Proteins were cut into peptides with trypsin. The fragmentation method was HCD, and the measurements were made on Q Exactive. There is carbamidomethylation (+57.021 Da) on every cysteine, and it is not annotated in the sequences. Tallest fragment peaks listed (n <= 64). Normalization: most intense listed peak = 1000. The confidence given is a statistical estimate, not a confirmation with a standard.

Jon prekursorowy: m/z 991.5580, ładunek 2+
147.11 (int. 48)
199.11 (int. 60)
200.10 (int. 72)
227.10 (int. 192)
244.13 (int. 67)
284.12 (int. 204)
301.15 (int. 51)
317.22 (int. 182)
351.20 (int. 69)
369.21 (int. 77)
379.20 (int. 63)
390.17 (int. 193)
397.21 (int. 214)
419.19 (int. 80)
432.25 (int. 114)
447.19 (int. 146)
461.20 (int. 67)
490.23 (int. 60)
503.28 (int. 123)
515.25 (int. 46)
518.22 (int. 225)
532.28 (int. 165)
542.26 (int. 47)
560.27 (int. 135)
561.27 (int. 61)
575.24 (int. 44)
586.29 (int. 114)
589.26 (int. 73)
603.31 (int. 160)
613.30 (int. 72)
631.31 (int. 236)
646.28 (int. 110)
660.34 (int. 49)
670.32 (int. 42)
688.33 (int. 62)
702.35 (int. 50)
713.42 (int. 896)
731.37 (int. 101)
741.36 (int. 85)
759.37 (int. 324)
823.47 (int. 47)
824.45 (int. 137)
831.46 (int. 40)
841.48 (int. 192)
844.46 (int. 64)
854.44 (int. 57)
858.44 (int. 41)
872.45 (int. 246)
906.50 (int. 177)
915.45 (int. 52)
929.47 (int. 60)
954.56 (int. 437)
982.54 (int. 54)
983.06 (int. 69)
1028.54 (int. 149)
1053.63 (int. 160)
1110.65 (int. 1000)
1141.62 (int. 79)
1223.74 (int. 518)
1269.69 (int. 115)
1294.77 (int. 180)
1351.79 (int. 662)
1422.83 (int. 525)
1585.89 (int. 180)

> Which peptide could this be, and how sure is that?
#1 IGPEYAGALGVLQPLADGLK, very strong

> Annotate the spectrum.
y1+ at 147.11, internal-PE-CO at 199.11, internal-AGA at 200.10, internal-PE at 227.10, internal-GPE at 284.12, y3+ at 317.22, a4+ at 369.21, b4-H2O+ at 379.20, internal-PEY at 390.17, b4+ at 397.21, y4+ at 432.25, internal-GPEY at 447.19, internal-PEYA at 461.20, y5+ at 503.28, internal-PEYAG at 518.22, a5+ at 532.28, b5-H2O+ at 542.26, b5+ at 560.27, internal-PEYAGA at 589.26, a6+ at 603.31, b6-H2O+ at 613.30, b6+ at 631.31, a7+ at 660.34, b7-H2O+ at 670.32, b7+ at 688.33, y7+ at 713.42, a8+ at 731.37, b8-H2O+ at 741.36, b8+ at 759.37, y8-H2O+ at 823.47, y8-NH3+ at 824.45, y8+ at 841.48, b9-H2O+ at 854.44, b9+ at 872.45, y18++ at 906.50, b10+ at 929.47, y9+ at 954.56, b11+ at 1028.54, y10+ at 1053.63, y11+ at 1110.65, b12+ at 1141.62, y12+ at 1223.74, b13+ at 1269.69, y13+ at 1294.77, y14+ at 1351.79, y15+ at 1422.83, y16+ at 1585.89